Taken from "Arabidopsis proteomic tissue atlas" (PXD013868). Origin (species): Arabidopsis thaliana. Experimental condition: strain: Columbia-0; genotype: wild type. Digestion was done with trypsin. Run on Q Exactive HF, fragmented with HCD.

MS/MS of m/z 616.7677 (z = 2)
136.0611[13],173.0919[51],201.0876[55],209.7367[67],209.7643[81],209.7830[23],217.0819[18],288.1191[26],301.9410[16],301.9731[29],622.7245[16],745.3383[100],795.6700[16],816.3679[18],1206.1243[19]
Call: AESEAPADEADK
Confidence: probable
Alternatives: none close
Formula: C49H77N13O24
Theoretical neutral mass: 1231.5204 Da
Precursor mass error: +0.3 ppm
Cleavages seen: 4 of 11
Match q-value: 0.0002
Observed mass: 1231.521 Da
Fragment annotation:
- 173.0919: a2
- 201.0876: b2
- 217.0819: int ES
- 288.1191: b3
- 745.3383: y7
- 816.3679: y8